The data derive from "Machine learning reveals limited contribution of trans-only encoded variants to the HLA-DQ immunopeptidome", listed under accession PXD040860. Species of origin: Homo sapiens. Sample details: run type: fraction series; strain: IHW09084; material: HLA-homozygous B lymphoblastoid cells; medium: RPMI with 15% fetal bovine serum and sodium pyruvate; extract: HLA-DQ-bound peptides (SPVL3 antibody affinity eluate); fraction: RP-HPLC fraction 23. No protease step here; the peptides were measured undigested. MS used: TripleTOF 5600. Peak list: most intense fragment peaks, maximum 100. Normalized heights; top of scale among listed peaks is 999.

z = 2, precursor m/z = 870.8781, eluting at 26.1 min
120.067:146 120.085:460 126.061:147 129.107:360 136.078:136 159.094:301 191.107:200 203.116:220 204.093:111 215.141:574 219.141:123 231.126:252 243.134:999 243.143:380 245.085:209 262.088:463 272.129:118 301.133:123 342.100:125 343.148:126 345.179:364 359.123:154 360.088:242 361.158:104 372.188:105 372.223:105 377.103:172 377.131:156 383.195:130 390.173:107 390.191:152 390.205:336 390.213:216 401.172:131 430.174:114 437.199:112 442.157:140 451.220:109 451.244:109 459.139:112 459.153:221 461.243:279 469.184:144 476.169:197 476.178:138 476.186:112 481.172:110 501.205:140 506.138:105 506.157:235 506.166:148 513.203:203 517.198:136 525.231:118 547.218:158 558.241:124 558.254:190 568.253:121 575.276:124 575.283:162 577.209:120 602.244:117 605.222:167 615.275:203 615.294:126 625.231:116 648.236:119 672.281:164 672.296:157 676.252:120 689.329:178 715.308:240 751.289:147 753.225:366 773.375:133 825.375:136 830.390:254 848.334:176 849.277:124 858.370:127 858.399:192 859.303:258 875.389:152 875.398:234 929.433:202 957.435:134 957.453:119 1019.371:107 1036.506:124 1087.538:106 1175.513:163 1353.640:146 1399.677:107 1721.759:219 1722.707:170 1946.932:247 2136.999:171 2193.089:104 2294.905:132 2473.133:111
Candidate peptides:
1. LEFANGGWVM[+15.9949]NDEAAT, fairly confident, 90%
Chemical formula: C75H109N19O27S; Intensity explained: 29%; Backbone bonds with an ion: 8 of 15; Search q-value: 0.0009; Organism: Homo sapiens; Precursor neutral mass: 1739.742 Da; Order not shown by the fragments: L1-E2, V9-A14
Fragment ions:
m/z 120.067: y1
m/z 159.094: immonium W
m/z 191.107: y2
m/z 215.141: a2
m/z 243.134: b2
m/z 301.133: internal-GGW
m/z 359.123: internal-NDE
m/z 361.158: internal-VM[+15.9949]N
m/z 372.188: b3-H2O
m/z 390.205: b3
m/z 461.243: b4
m/z 476.186: internal-VM[+15.9949]ND
m/z 506.157: internal-M[+15.9949]NDE
m/z 558.254: b5-NH3
m/z 575.283: b5
m/z 602.244: y6-H2O
m/z 615.275: b6-NH3
m/z 672.296: b7-NH3
m/z 689.329: b7
m/z 848.334: y8-H2O
m/z 858.370: b8-NH3
m/z 875.398: b8
m/z 957.453: b9-NH3